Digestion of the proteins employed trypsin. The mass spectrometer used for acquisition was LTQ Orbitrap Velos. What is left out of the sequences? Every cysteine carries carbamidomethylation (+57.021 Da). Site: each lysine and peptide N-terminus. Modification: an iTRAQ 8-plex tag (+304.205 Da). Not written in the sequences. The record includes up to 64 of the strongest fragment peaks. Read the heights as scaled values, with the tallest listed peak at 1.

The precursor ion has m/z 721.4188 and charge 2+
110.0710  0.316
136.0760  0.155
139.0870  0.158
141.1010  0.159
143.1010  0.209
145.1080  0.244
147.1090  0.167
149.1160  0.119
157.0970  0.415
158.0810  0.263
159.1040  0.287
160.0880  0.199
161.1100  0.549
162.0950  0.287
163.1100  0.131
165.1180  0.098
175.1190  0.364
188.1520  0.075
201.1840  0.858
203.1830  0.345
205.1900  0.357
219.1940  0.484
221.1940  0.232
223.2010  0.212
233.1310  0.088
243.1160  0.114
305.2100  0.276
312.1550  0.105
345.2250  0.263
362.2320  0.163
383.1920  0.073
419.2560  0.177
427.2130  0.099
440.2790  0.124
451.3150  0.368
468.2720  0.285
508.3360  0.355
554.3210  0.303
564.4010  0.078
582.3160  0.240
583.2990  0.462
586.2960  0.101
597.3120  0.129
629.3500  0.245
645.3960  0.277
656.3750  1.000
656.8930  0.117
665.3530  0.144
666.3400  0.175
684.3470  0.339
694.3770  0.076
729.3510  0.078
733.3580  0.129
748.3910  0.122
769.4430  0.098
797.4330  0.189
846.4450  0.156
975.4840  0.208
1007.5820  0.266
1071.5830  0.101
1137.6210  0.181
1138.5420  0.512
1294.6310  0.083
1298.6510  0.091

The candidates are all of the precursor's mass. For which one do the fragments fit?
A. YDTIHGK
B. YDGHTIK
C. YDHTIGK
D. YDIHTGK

Answer: A, YDTIHGK.

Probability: 99%
Identified fragments:
451.3150 y1
508.3360 y2
645.3960 y3
468.2720 b1
583.2990 b2
684.3470 b3
797.4330 b4
666.3400 b3-H2O
440.2790 a1
110.0710 imm H
136.0760 imm Y
305.2100 tag ion